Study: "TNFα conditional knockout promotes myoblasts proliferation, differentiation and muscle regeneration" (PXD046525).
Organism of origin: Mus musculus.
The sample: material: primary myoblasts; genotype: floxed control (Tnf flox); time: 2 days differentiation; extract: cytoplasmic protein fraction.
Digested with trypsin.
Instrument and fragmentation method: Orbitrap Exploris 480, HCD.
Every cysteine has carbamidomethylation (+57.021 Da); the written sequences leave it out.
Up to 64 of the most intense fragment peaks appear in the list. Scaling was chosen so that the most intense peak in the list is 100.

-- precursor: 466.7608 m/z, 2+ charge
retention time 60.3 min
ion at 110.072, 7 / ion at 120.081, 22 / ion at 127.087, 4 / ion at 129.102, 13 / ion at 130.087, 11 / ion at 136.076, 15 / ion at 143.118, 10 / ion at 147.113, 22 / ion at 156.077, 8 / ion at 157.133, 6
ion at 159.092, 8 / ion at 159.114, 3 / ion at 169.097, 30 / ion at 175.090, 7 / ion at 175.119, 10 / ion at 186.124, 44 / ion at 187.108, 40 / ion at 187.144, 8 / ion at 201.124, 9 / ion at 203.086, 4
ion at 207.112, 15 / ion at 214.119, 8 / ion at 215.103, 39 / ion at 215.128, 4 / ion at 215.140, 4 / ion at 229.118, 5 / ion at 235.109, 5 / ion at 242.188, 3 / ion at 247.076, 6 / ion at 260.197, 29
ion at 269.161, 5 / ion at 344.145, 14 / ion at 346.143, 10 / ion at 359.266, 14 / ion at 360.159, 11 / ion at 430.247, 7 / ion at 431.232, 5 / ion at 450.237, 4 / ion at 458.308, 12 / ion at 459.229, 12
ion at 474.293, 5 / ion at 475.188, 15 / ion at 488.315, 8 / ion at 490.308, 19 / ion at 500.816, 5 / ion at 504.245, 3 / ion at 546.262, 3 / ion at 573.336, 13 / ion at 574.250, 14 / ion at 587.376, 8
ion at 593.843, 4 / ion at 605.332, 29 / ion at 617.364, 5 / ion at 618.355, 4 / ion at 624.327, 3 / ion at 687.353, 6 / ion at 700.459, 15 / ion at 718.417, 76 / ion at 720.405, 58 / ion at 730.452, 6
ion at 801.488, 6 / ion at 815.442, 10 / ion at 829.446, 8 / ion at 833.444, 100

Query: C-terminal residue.
Lysine, i.e. K.

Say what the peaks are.
129.102 y1-H2O
130.087 y1-NH3
147.113 y1
187.108 a2
201.124 int DL-CO
215.103 b2
229.118 int DL
242.188 y2-H2O
247.076 int DM
260.197 y2
344.145 int DLD
346.143 int DMV
359.266 y3
360.159 int LDM
459.229 int LDMV
475.188 int DLDM
490.308 y4
546.262 a5
574.250 b5
605.332 y5
718.417 y6
833.444 y7

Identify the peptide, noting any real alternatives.
VDLDMVLK (prob. 0.99)

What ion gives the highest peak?
The ion y7 gives the peak at m/z 833.444; it corresponds to the last 7 residues (DLDMVLK), charge 1+.

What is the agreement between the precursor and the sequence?
theoretical_mz=466.7597; error=+2.3 ppm.

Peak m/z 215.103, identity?
The peak at m/z 215.103 belongs to b2, i.e. the first 2 residues (VD), charge 1+.

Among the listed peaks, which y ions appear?
y1, y2, y3, y4, y5, y6 and y7.